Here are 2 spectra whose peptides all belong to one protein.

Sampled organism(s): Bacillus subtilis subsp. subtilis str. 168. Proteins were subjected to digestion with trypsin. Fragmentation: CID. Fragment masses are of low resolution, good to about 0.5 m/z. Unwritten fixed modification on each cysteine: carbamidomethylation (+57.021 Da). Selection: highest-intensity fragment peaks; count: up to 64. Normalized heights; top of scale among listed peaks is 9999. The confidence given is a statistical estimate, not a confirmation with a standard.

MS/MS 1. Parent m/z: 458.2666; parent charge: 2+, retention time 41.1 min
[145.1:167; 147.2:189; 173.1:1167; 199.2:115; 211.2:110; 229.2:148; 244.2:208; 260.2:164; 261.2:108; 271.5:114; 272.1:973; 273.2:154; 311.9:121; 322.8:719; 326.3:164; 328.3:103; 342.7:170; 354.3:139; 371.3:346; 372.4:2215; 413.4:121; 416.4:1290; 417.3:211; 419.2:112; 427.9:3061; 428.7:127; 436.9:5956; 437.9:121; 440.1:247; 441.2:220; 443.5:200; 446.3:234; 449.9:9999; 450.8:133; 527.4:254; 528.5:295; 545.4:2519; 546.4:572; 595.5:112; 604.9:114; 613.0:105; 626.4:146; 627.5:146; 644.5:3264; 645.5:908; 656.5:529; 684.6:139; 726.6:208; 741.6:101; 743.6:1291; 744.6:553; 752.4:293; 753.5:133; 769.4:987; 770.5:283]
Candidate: (carb)-EVVERIK (90%)
Ions assigned: 173.1 = b1; 244.2 = a2; 272.1 = b2; 322.8 = y5^2; 371.3 = b3; 372.4 = y6^2; 416.4 = y3; 417.3 = y3 isotope; 527.4 = y4-H2O; 528.5 = y4-NH3; 545.4 = y4; 546.4 = y4 isotope; 644.5 = y5; 645.5 = y5 isotope; 656.5 = b5; 726.6 = y6-NH3; 743.6 = y6; 744.6 = y6 isotope; 752.4 = b6-NH3; 753.5 = b6-NH3 isotope; 769.4 = b6; 770.5 = b6 isotope

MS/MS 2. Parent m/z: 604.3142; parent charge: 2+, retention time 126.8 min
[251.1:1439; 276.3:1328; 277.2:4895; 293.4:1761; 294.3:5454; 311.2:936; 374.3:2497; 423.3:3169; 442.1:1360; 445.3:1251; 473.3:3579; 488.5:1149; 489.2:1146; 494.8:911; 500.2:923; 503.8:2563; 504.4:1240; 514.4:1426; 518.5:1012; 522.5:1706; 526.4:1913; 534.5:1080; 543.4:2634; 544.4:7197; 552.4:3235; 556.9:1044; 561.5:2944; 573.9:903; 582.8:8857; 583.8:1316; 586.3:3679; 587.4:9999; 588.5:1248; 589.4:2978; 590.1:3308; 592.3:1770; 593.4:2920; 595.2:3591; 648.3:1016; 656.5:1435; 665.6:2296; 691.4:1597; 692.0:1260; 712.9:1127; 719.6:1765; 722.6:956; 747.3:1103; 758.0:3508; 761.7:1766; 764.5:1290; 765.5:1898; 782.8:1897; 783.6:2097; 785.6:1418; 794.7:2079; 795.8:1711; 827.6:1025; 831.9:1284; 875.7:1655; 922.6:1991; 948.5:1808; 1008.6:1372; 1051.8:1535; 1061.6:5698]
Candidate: (carb)-LEQELEYLK (90%)
Ions assigned: 423.3 = y3; 526.4 = b4-NH3 or y8^2; 543.4 = b4; 552.4 = y4; 595.2 = precursor-H2O^2; 656.5 = b5; 665.6 = y5; 785.6 = b6; 794.7 = y6; 922.6 = y7; 948.5 = b7; 1051.8 = y8; 1061.6 = b8

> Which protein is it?
Transcription elongation factor GreA (greA, P80240).

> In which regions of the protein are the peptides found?
LEQELEYLK (17-25), EVVERIK (31-37).

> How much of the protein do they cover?
Covered residues: 16/157 (10%).